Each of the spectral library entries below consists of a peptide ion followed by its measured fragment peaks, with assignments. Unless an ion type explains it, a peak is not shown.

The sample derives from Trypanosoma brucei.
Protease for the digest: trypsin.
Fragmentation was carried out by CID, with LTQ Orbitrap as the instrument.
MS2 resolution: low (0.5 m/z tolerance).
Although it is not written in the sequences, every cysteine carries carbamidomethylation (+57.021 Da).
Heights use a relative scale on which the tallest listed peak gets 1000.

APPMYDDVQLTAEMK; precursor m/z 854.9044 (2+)
278.3 [132] [y2], 397.3 [132] [b4], 579.4 [101] [y5], 770.9 [379] [y13++], 819.5 [1000] [y14++], 1132.5 [124] [y10-NH3],
1149.5 [83] [y10], 1312.6 [119] [y11], 1540.6 [554] [y13], 1541.7 [179] [y13 13C], 1637.9 [67] [y14]
Estimated probability: 99%

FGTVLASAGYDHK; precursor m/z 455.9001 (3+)
205.1 [135] [b2], 345.8 [181] [y6++], 354.5 [182] [y10+++], 389.2 [237] [y7++], 424.5 [251] [y8++], 481.4 [941] [y9++],
500.4 [114] [b5-H2O], 530.9 [780] [y10++], 562.4 [199] [y4], 572.5 [286] [y11-H2O++], 581.3 [856] [y11++], 609.9 [1000] [y12++],
610.6 [335] [b12++], 619.3 [330] [y5], 729.4 [112] [b8-H2O], 777.3 [122] [y7]
Estimated probability: 99%

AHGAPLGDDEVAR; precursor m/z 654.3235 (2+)
209.2 [104] [b2], 248.2 [74] [b3-H2O], 266.2 [130] [b3], 337.2 [125] [b4], 486.5 [86] [y9++], 761.4 [94] [y7],
874.4 [58] [y8], 971.5 [1000] [y9], 972.5 [152] [y9 13C], 1042.7 [82] [y10], 1099.6 [418] [y11], 1100.6 [184] [y11 13C]
Estimated probability: 99%